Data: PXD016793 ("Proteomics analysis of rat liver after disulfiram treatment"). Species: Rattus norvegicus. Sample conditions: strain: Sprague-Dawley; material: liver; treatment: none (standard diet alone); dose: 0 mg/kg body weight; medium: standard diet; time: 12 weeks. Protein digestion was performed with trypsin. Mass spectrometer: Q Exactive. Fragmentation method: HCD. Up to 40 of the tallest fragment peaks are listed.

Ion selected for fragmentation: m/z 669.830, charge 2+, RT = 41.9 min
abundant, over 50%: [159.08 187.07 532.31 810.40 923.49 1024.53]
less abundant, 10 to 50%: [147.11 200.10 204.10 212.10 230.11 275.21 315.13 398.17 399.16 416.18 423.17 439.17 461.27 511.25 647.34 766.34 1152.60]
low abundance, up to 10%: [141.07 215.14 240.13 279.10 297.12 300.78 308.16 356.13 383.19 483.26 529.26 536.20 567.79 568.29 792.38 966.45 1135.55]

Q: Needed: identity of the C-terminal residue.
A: K = lysine.

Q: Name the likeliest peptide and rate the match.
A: DAQTLYDAGEKK [0.99]

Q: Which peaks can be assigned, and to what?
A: 810.40 is y7, 1024.53 is y9, 159.08 is a2, 187.07 is b2, 532.31 is y5, 923.49 is y8, 398.17 is b4-18, 647.34 is y6, 315.13 is b3, 416.18 is b4, 275.21 is y2, 147.11 is y1, 212.10 is int(QT-18), 230.11 is int(QT), 511.25 is b5-18, 200.10 is int(AQ), 461.27 is y4, 1152.60 is y10, 297.12 is b3-18, 1135.55 is y10-17, 279.10 is int(YD), 568.29 is y10-17(2+), 215.14 is int(TL), 792.38 is y7-18, 567.79 is y10-18(2+), 529.26 is b5

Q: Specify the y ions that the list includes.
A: y1, y2, y4, y5, y6, y7, y8, y9 and y10.

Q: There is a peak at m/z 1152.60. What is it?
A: m/z 1152.60, ion y10, the last 10 residues (QTLYDAGEKK), charge 1+.

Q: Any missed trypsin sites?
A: missed=1; after K11.